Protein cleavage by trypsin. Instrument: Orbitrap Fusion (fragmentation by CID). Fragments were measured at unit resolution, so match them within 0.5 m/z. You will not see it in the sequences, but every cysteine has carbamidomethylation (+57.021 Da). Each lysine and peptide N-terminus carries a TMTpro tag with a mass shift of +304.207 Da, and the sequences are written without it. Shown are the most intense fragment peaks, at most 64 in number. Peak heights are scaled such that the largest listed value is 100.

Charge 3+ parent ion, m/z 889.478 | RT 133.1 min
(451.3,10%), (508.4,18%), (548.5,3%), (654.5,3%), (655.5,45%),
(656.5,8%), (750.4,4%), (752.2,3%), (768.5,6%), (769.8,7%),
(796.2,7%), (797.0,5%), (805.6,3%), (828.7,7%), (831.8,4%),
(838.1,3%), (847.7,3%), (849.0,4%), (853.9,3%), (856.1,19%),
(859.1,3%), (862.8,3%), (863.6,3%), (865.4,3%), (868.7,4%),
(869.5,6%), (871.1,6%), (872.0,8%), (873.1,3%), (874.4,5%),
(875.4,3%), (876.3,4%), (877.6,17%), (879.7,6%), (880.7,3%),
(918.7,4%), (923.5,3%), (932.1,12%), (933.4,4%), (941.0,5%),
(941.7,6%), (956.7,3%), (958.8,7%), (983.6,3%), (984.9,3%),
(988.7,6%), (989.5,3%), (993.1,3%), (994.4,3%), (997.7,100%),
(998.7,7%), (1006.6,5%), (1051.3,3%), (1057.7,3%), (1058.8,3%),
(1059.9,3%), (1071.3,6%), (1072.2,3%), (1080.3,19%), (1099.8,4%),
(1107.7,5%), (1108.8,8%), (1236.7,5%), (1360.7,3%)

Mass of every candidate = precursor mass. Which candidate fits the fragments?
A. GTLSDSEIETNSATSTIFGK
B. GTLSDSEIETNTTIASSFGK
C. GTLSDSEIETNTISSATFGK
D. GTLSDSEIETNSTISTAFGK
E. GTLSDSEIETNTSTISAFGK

A, which is GTLSDSEIETNSATSTIFGK. b and y ions matched: 11 for A, 7 for B, 7 for C, 7 for D and 7 for E.

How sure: very strong
Peak identities: 451.3 y1; 508.4 y2; 655.5 y3; 768.5 y4; 869.5 y5; 956.7 y6; 1057.7 y7; 1107.7 b8; 1236.7 b9; 856.1 b14++; 1006.6 b17++; 1080.3 b18++; 997.7 b17-H2O++; 548.5 a3; 656.5 y3 isotope